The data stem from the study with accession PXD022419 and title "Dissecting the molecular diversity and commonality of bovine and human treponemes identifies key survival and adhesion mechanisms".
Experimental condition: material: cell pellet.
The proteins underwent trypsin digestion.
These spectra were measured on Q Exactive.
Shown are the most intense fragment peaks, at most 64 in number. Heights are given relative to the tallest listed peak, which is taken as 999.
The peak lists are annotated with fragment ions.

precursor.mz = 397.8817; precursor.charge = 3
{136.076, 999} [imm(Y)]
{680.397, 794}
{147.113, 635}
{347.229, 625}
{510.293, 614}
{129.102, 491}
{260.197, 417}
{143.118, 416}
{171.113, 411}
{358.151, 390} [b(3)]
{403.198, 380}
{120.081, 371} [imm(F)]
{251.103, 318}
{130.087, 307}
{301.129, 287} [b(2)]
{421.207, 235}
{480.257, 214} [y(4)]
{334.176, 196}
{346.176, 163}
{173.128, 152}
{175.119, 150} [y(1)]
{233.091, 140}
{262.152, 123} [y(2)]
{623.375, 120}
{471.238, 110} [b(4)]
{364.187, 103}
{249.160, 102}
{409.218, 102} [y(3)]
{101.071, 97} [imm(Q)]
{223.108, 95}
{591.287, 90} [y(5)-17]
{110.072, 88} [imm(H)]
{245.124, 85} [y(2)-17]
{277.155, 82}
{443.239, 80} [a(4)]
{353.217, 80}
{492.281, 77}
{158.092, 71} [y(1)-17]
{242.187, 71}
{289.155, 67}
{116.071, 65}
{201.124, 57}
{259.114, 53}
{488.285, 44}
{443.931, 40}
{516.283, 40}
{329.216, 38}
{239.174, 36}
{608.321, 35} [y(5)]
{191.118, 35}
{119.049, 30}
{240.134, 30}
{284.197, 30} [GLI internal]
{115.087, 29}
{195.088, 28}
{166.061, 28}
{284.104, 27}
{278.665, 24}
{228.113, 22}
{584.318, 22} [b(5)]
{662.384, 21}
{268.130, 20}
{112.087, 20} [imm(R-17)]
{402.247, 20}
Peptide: YHGLIQAFSR
Assignment confidence: 0.99
Modified residues: none
Elemental formula: C55H82N16O14
Monoisotopic mass: 1190.6196 Da
Mass error: +3.0 ppm
Bonds covered: 8 of 9
Observed mass: 1190.623 Da